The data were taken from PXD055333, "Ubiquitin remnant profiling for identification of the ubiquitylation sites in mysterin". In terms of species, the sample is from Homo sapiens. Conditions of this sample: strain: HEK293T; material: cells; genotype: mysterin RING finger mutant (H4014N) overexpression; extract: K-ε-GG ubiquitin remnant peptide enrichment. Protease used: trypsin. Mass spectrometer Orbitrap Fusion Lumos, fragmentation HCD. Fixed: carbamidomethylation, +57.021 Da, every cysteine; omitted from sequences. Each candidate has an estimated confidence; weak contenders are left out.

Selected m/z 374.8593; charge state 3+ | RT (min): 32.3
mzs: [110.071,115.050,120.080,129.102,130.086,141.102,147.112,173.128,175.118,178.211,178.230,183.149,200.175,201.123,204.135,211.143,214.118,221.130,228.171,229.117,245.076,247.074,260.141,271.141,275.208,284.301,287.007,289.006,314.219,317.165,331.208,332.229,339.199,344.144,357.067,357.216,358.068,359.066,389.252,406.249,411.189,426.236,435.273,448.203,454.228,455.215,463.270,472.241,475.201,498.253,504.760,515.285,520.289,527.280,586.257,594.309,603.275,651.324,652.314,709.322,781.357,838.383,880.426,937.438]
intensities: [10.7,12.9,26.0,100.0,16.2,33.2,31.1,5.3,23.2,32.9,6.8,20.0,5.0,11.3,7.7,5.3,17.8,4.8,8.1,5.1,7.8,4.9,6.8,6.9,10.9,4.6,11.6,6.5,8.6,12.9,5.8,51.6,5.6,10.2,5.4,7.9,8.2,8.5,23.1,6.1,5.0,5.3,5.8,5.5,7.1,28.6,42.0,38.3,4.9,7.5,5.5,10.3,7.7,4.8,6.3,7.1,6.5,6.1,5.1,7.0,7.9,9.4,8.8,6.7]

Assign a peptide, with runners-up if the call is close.
KVEDMMK[GG]K
Confidence: very strong, 99%

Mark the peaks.
147.112 (y1), 389.252 (y2), 520.289 (y3), 651.324 (y4), 448.203 (y6²⁺), 228.171 (b2), 357.216 (b3), 472.241 (b4), 603.275 (b5), 129.102 (y1-H2O), 130.086 (y1-NH3), 211.143 (b2-NH3), 339.199 (b3-H2O), 454.228 (b4-H2O), 455.215 (b4-NH3), 586.257 (b5-NH3), 200.175 (a2), 344.144 (internal VED)